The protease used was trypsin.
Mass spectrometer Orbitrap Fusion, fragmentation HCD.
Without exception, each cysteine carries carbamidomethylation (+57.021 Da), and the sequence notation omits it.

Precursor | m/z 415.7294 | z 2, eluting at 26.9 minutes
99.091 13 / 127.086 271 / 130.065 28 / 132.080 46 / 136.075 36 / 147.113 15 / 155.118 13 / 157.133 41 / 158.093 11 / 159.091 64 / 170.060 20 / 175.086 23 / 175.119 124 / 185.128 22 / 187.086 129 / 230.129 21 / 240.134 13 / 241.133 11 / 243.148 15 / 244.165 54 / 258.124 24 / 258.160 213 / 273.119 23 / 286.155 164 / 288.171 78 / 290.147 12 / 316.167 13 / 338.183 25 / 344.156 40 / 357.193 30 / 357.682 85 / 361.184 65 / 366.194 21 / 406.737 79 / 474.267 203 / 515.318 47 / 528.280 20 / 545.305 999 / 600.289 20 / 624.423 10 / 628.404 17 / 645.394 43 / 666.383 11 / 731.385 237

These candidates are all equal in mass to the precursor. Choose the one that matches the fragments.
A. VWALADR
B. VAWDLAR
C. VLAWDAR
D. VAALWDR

A, which is VWALADR. For the b and y ions, the match counts are 9 for A, 5 for B, 4 for C and 4 for D.

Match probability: 0.99
What each peak is:
157.133 int AL-CO
158.093 y1-NH3
159.091 W immonium
175.119 y1
185.128 int AL
230.129 int WA-CO
258.124 int WA
258.160 a2
273.119 y2-NH3
286.155 b2
290.147 y2
344.156 y3-NH3
357.193 b3
357.682 y6-NH3 2+
361.184 y3
366.194 y6 2+
474.267 y4
528.280 y5-NH3
545.305 y5
731.385 y6